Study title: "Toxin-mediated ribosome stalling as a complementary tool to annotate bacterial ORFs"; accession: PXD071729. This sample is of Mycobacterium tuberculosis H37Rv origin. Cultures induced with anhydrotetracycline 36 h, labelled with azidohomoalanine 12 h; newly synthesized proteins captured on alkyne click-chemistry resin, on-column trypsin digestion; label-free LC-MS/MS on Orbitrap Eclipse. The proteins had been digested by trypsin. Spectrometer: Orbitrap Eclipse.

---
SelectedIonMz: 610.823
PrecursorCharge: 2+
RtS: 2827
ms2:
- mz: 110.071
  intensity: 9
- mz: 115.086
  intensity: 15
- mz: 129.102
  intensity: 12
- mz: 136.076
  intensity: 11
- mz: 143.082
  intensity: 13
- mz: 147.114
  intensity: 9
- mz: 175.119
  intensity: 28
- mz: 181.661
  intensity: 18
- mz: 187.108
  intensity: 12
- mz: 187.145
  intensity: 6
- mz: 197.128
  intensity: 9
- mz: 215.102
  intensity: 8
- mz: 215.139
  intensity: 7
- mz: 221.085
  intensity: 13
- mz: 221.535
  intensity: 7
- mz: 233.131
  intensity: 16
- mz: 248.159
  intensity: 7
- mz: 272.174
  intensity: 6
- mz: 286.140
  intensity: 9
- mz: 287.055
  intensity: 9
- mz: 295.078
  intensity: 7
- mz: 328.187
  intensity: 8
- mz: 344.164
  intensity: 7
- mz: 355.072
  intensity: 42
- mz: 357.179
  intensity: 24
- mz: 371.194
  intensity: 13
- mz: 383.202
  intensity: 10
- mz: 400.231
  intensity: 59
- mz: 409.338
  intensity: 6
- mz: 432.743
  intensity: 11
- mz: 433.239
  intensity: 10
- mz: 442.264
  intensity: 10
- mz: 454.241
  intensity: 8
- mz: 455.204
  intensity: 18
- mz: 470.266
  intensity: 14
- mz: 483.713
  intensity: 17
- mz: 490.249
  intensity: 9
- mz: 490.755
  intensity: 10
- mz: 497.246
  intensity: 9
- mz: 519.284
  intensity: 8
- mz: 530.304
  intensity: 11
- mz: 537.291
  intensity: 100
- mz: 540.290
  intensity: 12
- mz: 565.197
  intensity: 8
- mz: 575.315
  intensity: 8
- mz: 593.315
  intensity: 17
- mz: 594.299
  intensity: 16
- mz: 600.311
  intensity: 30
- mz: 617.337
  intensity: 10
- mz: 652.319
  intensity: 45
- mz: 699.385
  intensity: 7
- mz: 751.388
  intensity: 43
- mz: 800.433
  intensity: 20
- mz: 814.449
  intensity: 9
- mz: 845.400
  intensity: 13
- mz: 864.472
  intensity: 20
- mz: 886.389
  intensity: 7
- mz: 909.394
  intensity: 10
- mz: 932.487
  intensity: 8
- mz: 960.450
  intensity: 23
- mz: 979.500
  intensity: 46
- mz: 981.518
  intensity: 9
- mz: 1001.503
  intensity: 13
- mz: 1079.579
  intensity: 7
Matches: {"AAVDLVDHPGAR": 0.99}
Molecular formula: C52H85N17O17
Calculated mass: 1219.6309 Da
Protein match: Uncharacterized protein Rv2212 (Rv2212, P9WMU7)
Location: 272-283
Protein's organism: Mycobacterium tuberculosis
Residues whose order the peaks leave open: P9-A11
Ion assignments: 537.291 is y5, 400.231 is y4, 979.500 is y9, 652.319 is y6, 751.388 is y7, 175.119 is y1, 357.179 is b4, 864.472 is y8, 115.086 is a2, 470.266 is b5, 143.082 is b2, 187.108 is int(VD-CO), 432.743 is y8++, 490.755 is y9++ isotope, 383.202 is y4-NH3, 286.140 is int(AVD), 490.249 is y9++, 110.071 is immonium H, 215.102 is int(VD), 328.187 is int(VDL)